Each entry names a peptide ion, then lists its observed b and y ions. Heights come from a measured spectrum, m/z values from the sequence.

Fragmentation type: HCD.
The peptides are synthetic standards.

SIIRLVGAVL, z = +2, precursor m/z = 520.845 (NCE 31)
810.520 100 = b8
909.588 45 = b9
132.102 30 = y1
231.170 20 = y2
682.461 13 = b6
739.482 12 = b7
840.567 11 = y8
201.123 6 = b2
405.763 6 = b8^2+
370.245 3 = b7^2+
470.309 3 = b4
583.393 3 = b5
727.482 2 = y7

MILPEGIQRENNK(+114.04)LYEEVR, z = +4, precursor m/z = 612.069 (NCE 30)
696.687 100 = y16^3+
245.132 36 = b2
931.479 29 = y14^2+
695.336 28 = y5
734.382 27 = y17^3+
996.001 21 = y15^2+
1044.527 13 = y16^2+
808.420 12 = y6
846.427 10 = y12^2+
274.187 9 = y2
532.273 9 = y4
641.333 6 = b6
358.216 5 = b3
403.230 4 = y3
902.969 4 = y13^2+
175.119 3 = y1
698.356 3 = b12^2+
782.397 3 = y11^2+
582.804 2 = y8^2+
664.336 2 = y15^3+
754.417 2 = b7
525.783 1 = y7^2+
584.311 1 = b5
1050.558 1 = y7

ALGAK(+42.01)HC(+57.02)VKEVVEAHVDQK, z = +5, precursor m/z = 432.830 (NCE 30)
275.171 100 = y2
147.113 83 = y1
489.267 74 = y4
185.128 57 = b2
349.185 50 = y6^2+
559.951 45 = y14^3+
463.241 43 = y8^2+
390.198 41 = y3
826.405 41 = y7
697.363 36 = y6
512.775 34 = y9^2+
925.474 34 = y8
512.273 30 = b14^3+
659.339 29 = y17^3+
313.666 28 = y5^2+
616.653 27 = y15^3+
626.326 26 = y5
640.332 21 = y16^3+
413.706 18 = y7^2+
242.150 12 = b3
577.296 12 = y10^2+
641.344 11 = y11^2+
1024.542 10 = y9
770.893 8 = y13^2+
504.276 7 = b9^2+
514.264 7 = y13^3+
568.798 7 = b10^2+
1153.585 7 = y10

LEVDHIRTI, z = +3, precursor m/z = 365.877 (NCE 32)
502.335 100 = y4
754.421 80 = y6
320.200 76 = y5^2+
389.251 72 = y3
639.394 71 = y5
482.764 44 = b8^2+
377.714 43 = y6^2+
427.248 18 = y7^2+
491.769 13 = y8^2+
233.150 11 = y2
243.134 9 = b2
132.102 6 = y1
853.489 5 = y7
594.288 2 = b5

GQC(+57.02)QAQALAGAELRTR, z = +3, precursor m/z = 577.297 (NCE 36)
772.902 100 = y14^2+
628.857 80 = y12^2+
593.339 45 = y11^2+
529.309 42 = y10^2+
692.886 39 = y13^2+
186.087 28 = b2
493.791 22 = y9^2+
437.249 14 = y8^2+
175.119 12 = y1
346.118 12 = b3
873.490 11 = y8
401.730 10 = y7^2+
802.453 9 = y7
1057.611 7 = y10
545.352 5 = y4
273.180 3 = y4^2+
276.167 3 = y2

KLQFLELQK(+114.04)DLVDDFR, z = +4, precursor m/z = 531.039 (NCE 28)
552.241 100 = y4
759.440 42 = b6
322.187 33 = y2
517.313 33 = b4
630.397 23 = b5
651.310 23 = y5
681.854 21 = y10^2+
561.283 18 = y8^2+
679.377 18 = b10^2+
437.214 16 = y3
735.919 16 = b11^2+
625.312 13 = y9^2+
872.524 11 = b7
746.376 10 = y11^2+
370.245 9 = b3
879.421 9 = y7
1000.583 7 = b8
764.394 6 = y6
1121.559 5 = y8
175.119 3 = y1
276.624 3 = y4^2+
326.158 3 = y5^2+
380.224 3 = b6^2+
242.186 2 = b2
315.702 2 = b5^2+
436.766 2 = b7^2+
500.795 1 = b8^2+

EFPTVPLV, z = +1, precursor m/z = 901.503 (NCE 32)
328.223 100 = y3
277.118 25 = b2
231.170 13 = y2
574.287 13 = b5
625.392 12 = y6
427.292 10 = y4
475.219 9 = b4
374.171 5 = b3

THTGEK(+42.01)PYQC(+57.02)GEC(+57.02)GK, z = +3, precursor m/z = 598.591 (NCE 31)
696.331 100 = b6
710.260 77 = y6
550.229 41 = y5
838.318 31 = y7
348.669 28 = b6^2+
239.114 23 = b2
364.165 23 = y3
549.721 23 = y9^2+
1098.434 22 = y9
526.226 15 = b5
1001.382 14 = y8
340.162 11 = b3
204.134 10 = y2
397.196 9 = b7^2+
956.447 9 = b8
355.633 4 = y6^2+
793.384 4 = b7
493.208 3 = y4
147.113 2 = y1

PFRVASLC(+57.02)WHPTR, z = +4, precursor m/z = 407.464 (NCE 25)
510.598 100 = y12^3+
373.219 58 = y3
409.541 39 = y10^3+
510.278 10 = y4
428.698 9 = y6^2+
187.113 8 = y3^2+
461.575 8 = y11^3+
528.756 8 = y8^2+
418.878 7 = b10^3+
255.643 6 = y4^2+
286.171 6 = b5^2+
175.119 4 = y1
485.240 4 = y7^2+
658.367 4 = b6
696.358 4 = y5
329.687 3 = b6^2+
613.809 3 = y10^2+
771.451 3 = b7
931.482 3 = b8
201.118 2 = b3^2+
276.167 2 = y2
348.682 2 = y5^2+
401.230 2 = b3
466.245 2 = b8^2+
564.274 2 = y9^2+
571.335 2 = b5
856.388 2 = y6

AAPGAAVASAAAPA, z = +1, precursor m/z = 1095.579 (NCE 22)
909.479 100 = b12
838.442 41 = b11
767.405 21 = b10
696.367 11 = b9
609.336 8 = b8
538.298 6 = b7
953.505 6 = y12
1006.532 2 = b13
439.230 1 = b6
558.288 1 = y7

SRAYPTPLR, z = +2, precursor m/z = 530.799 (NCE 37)
583.356 100 = y5
175.119 95 = y1
817.457 65 = y7
676.341 59 = b6
746.420 30 = y6
478.241 29 = b4
244.140 20 = b2
385.256 19 = y3
886.478 18 = b8
486.303 11 = y4
315.178 7 = b3
338.674 6 = b6^2+
288.150 5 = b5^2+
292.182 5 = y5^2+
487.283 5 = y8^2+
575.294 3 = b5
288.203 2 = y2

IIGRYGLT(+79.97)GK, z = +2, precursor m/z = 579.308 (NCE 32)
773.467 100 = b7
147.113 99 = y1
204.134 90 = y2
227.175 80 = b2
440.298 32 = b4
660.383 25 = b6
522.766 22 = y9^2+

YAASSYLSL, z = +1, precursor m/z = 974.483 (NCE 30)
235.108 100 = b2
306.145 76 = b3
480.209 61 = b5
393.177 40 = b4
219.134 39 = y2
643.272 36 = b6
332.218 16 = y3
843.388 11 = b8
756.356 10 = b7

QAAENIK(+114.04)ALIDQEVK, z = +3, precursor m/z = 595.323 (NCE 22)
731.393 100 = y6
618.309 69 = y5
915.515 67 = y8
844.477 46 = y7
579.330 37 = y9^2+
792.933 30 = y13^2+
627.310 24 = b6
366.200 12 = y6^2+
422.742 11 = y7^2+
503.282 11 = y4
527.288 11 = b9^2+
147.113 10 = y1
635.872 10 = y10^2+
692.893 10 = y11^2+
200.103 9 = b2
435.227 9 = b7^2+
828.452 9 = y14^2+
246.181 8 = y2
757.415 7 = y12^2+
458.261 6 = y8^2+
470.746 6 = b8^2+
583.830 5 = b10^2+
769.894 5 = b13^2+
271.140 4 = b3
819.428 4 = b14^2+
375.224 3 = y3
641.344 3 = b11^2+
940.485 3 = b8
1157.652 3 = y9
869.448 2 = b7
1053.569 2 = b9
309.658 1 = y5^2+
400.183 1 = b4
705.373 1 = b12^2+